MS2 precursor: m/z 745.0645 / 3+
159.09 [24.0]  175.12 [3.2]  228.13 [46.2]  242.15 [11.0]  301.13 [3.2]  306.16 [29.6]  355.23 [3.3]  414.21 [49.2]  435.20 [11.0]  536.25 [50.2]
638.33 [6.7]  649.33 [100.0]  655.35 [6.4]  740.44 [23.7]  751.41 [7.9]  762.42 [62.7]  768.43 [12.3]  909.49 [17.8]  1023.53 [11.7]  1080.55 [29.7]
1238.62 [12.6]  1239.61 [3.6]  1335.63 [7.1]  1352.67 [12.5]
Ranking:
- INWLAGIINGTGNFILTEMR, near certain
PTMs: none | Precursor mass error: -0.4 ppm | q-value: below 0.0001 | From protein: Homoserine dehydrogenase (hom, Q88MU8) | Organism: Pseudomonas putida | Neutral mass: 2232.172 Da
Annotated peaks: 159.09 W immonium; 175.12 y1; 228.13 b2; 242.15 internal LAG; 301.13 internal NW; 306.16 y2; 355.23 internal LAGI; 414.21 b3; 435.20 y3; 536.25 y4; 638.33 b6-NH3; 649.33 y5; 655.35 b6; 751.41 b7-NH3; 762.42 y6; 768.43 b7; 909.49 y7; 1023.53 y8; 1080.55 y9; 1238.62 y11; 1335.63 y12-NH3; 1352.67 y12

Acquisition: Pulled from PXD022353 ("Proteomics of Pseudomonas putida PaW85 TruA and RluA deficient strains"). Sample species: Pseudomonas putida KT2440. Recorded for this sample: strain: PaW85 (KT2440 isogenic); material: whole cells; genotype: wild type; medium: M9 glucose + casamino acids; time: mid-log phase. Cleaved with trypsin. The instrument used was LTQ Orbitrap XL.